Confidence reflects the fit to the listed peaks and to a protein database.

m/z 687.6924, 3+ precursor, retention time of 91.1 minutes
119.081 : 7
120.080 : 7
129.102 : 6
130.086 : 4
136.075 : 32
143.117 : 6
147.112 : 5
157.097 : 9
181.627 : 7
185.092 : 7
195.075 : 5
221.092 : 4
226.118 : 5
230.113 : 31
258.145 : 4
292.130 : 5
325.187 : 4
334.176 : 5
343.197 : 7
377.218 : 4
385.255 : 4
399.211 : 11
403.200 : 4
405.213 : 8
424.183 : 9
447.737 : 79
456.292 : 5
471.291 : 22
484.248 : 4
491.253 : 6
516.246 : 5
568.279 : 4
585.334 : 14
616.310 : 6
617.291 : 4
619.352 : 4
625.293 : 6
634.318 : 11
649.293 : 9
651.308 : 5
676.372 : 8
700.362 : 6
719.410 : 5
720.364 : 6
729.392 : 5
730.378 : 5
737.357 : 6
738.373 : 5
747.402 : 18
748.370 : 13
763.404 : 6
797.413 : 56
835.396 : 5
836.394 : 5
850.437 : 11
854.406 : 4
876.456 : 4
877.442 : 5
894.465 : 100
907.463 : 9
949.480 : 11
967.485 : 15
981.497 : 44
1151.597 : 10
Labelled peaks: 129.102: y1-H2O | 130.086: y1-NH3 | 136.075: Imm-Y | 147.112: y1 | 157.097: int(SP-CO) | 185.092: int(SP) | 221.092: int(GY) | 226.118: int(PQ) | 230.113: b2 | 258.145: int(GIS) | 292.130: int(AGY) | 325.187: b3-H2O | 334.176: int(GYL) | 343.197: b3 | 399.211: y7++ | 405.213: int(IAGY) | 424.183: int(PPDN) | 447.737: y8++ | 471.291: y4 | 491.253: y9++ | 585.334: y5 | 616.310: b6-H2O | 617.291: b6-NH3 | 634.318: b6 | 649.293: int(PPDNPQ) | 651.308: int(PDNPQV) | 700.362: y6 | 719.410: a7 | 729.392: b7-H2O | 730.378: b7-NH3 | 747.402: b7 | 797.413: y7 | 876.456: y8-H2O | 877.442: y8-NH3 | 894.465: y8 | 949.480: b9-H2O | 967.485: b9 | 981.497: y9 | 1151.597: y11
First choice: TQIAGYLYGISPPDNPQVK
Confidence in the match: 0.99
Mass error: -1.2 ppm
Intensity explained: 80%
Cleavages seen: 13 of 18
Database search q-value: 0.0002
Precursor neutral mass: 2060.055 Da
Probably co-isolated: SQDHGVLLVGFGSSGYAPIR, 3+, precursor 687.36. Ions: 385.255: y3 | 456.292: y4 | 619.352: y5 | 676.372: y6 | 737.357: b7 | 763.404: y7 | 850.437: b8 | 907.463: y9

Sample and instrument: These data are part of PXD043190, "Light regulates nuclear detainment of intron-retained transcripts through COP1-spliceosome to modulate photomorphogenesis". Sample origin: Arabidopsis thaliana. Recorded for this sample: genotype: DCS3 overexpression (HA tag); treatment: immunoprecipitation bait DCS3 (HA tag). Digestion enzyme: trypsin. Fragmentation: HCD; instrument: Orbitrap Fusion.